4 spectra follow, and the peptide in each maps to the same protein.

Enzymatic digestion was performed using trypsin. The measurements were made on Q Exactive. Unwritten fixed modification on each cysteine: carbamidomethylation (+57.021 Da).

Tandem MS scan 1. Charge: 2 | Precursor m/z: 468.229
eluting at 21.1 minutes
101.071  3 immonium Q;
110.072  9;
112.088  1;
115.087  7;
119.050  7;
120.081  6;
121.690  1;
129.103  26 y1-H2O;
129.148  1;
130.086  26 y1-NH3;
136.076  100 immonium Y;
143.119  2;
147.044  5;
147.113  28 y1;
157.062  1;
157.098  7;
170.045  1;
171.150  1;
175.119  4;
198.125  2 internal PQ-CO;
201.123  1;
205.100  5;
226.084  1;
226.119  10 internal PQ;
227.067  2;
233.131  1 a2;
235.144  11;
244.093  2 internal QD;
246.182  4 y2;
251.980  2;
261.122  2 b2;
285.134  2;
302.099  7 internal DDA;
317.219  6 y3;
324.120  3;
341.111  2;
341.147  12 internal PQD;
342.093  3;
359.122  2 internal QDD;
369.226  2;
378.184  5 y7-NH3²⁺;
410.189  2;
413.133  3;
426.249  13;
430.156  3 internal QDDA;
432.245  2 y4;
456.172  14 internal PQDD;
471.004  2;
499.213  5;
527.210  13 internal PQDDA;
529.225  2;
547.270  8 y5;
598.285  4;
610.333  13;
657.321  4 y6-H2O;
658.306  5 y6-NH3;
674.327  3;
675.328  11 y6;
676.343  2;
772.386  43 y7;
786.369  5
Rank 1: YPQDDAVK
Confidence: 99%

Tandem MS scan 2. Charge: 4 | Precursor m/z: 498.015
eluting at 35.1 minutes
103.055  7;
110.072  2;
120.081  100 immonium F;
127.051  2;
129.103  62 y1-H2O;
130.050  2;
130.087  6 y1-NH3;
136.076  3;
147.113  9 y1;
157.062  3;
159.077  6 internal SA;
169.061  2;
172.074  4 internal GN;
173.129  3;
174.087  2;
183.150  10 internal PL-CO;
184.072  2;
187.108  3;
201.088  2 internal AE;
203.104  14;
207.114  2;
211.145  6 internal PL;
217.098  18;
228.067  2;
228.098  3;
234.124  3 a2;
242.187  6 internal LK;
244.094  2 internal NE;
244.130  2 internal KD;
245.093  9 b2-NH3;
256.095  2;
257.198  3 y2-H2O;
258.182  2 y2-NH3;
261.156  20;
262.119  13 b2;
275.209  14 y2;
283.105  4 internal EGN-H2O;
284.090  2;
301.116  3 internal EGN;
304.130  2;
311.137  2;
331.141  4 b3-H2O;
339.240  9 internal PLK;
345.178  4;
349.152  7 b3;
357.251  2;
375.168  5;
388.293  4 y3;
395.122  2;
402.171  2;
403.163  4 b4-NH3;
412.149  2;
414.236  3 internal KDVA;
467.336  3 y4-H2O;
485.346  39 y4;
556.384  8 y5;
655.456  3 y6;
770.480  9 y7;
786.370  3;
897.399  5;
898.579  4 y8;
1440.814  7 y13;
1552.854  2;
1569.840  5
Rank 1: FNSAEGNEELKDVAPLKK
Confidence: 99%

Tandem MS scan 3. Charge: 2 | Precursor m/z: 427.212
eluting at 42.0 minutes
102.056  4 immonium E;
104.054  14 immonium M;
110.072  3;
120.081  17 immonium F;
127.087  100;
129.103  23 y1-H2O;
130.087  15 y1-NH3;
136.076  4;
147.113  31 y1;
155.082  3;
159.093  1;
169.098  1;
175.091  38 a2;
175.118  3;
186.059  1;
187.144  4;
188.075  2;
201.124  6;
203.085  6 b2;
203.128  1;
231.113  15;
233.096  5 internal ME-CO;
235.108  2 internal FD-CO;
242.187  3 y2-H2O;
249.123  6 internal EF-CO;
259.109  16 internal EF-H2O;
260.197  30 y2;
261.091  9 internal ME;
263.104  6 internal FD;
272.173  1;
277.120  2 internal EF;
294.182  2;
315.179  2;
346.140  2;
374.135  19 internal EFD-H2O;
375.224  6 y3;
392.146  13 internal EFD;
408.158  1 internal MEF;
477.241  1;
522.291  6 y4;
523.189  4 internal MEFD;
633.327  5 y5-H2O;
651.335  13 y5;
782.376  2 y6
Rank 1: AMEFDIK
Confidence: 99%

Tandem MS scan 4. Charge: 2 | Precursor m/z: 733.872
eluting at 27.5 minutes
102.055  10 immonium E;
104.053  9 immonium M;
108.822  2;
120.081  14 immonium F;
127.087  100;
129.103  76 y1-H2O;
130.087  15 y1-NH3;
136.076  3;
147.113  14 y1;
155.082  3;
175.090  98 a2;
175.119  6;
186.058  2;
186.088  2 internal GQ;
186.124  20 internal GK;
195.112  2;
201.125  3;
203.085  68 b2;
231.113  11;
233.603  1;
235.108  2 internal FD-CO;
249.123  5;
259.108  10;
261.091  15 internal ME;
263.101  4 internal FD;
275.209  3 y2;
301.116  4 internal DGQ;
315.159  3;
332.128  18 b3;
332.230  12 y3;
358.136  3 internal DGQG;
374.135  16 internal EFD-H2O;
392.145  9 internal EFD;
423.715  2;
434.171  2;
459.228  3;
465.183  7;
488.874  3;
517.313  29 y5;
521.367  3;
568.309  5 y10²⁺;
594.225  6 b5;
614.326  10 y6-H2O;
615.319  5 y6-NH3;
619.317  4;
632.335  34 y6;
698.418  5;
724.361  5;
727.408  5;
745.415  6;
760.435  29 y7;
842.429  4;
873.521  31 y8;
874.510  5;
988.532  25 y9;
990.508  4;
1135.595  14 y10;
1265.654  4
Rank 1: AMEFDIKDGQGKK
Confidence: 99%

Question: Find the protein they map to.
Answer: DUF1565 domain-containing protein (HMPREF9195_00873, A0AA87NR68, Treponema medium).

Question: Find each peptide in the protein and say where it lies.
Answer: AMEFDIK (117-123), AMEFDIKDGQGKK (117-129), FNSAEGNEELKDVAPLKK (344-361), YPQDDAVK (414-421).

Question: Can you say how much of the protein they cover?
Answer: The coverage comes to 39 of 435 residues, or 9%.